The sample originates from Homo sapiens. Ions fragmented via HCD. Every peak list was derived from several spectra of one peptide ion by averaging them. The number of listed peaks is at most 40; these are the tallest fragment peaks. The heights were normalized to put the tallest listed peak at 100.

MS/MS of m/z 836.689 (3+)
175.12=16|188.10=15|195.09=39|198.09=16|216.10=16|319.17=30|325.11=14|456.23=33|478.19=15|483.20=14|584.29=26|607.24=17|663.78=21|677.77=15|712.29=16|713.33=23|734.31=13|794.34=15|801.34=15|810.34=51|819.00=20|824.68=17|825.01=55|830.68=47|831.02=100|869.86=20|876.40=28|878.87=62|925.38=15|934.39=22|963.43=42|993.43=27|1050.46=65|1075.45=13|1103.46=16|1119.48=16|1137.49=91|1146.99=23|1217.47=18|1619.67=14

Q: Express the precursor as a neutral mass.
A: First m/z − 1.00728, then × 3: 2507.045 Da.

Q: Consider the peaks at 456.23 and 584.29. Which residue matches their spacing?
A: The difference is 128.06, which corresponds to glutamine (Q), residue mass 128.06.

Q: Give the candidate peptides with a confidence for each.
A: QSSGYTQHGSGSGHSSSYEQHGSR
Probability correct: 0.99

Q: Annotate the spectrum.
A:
175.12  y(1)
188.10  a(2)
195.09  int(HG)
198.09  b(2)-18
216.10  b(2)
319.17  y(3)
456.23  y(4)
584.29  y(5)
607.24  b(6)-17
677.77  b(14)-17^2
713.33  y(6)
734.31  b(7)-18
801.34  y(16)-18^2
810.34  y(16)^2
830.68  prec-18^3
831.02  prec-17^3
869.86  y(17)-18^2
876.40  y(7)
878.87  y(17)^2
934.39  y(18)-17^2
963.43  y(8)
993.43  y(19)^2
1050.46  y(9)
1103.46  y(21)^2
1119.48  y(10)-18
1137.49  y(10)
1146.99  y(22)^2
1217.47  b(13)-17
1619.67  y(16)

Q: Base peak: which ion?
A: m/z 831.02 is due to prec-17^3, that is, the whole peptide after loss of ammonia.

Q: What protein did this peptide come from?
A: Hornerin (HRNR, Q86YZ3), residues 940 to 963.

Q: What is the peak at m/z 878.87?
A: The peak at m/z 878.87 belongs to y(17)^2, i.e. the last 17 residues (HGSGSGHSSSYEQHGSR), charge 2+.